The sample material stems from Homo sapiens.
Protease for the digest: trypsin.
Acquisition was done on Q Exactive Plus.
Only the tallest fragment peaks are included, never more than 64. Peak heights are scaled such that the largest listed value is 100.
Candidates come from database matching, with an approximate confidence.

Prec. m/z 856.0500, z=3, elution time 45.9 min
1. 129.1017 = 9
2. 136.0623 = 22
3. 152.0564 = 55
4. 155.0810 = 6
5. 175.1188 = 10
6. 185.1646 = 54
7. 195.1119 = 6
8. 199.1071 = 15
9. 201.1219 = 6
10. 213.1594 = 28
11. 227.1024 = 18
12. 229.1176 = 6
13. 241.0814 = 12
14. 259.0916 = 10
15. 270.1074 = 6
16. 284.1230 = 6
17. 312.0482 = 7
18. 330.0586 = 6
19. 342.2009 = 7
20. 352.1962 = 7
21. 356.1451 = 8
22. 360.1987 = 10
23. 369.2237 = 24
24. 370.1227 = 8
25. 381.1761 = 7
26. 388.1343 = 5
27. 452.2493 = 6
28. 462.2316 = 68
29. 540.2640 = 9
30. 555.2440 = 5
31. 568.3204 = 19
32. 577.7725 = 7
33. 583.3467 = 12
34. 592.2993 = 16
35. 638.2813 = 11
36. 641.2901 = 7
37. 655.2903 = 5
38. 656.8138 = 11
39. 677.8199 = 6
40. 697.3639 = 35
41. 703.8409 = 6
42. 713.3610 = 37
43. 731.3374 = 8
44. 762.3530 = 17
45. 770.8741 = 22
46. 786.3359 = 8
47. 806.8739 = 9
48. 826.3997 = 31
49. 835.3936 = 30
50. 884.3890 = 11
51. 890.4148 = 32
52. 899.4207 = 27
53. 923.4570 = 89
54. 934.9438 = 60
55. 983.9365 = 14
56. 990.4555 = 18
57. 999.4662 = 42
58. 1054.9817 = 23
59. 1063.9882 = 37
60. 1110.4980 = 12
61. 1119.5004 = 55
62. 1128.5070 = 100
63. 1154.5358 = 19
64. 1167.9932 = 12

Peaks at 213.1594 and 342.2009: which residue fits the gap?
The two peaks differ by 129.0415; this matches glutamate (E), residue mass 129.0426.

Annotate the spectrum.
175.1188 is y1 | 360.1987 is y4 | 731.3374 is y7 | 641.2901 is y12++ | 762.3530 is y14++ | 884.3890 is y16++ | 983.9365 is y18++ | 213.1594 is b2 | 342.2009 is b3 | 1167.9932 is b21++ | 592.2993 is y12-H3PO4++ | 656.8138 is y13-H3PO4++ | 713.3610 is y14-H3PO4++ | 770.8741 is y15-H3PO4++ | 835.3936 is y16-H3PO4++ | 899.4207 is y17-H3PO4++ | 934.9438 is y18-H3PO4++ | 999.4662 is y19-H3PO4++ | 1063.9882 is y20-H3PO4++ | 1128.5070 is y21-H3PO4++ | 826.3997 is b15-NH3++ | 990.4555 is b18-H3PO4++ | 1054.9817 is b19-H3PO4++ | 185.1646 is a2 | 201.1219 is internal VE-CO | 229.1176 is internal VE | 241.0814 is internal EE-H2O | 259.0916 is internal EE | 370.1227 is internal EEE-H2O | 388.1343 is internal EEE

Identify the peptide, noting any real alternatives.
IVEEEAQEDLEGLRGS[Phospho]QNEGAGR [99%]

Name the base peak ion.
The peak at m/z 1128.5070 is y21-H3PO4++: the last 21 residues (EEEAQEDLEGLRGSQNEGAGR), charge 2+ after loss of phosphoric acid.

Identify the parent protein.
Apolipoprotein B receptor (APOBR, Q0VD83), residues 58 to 80.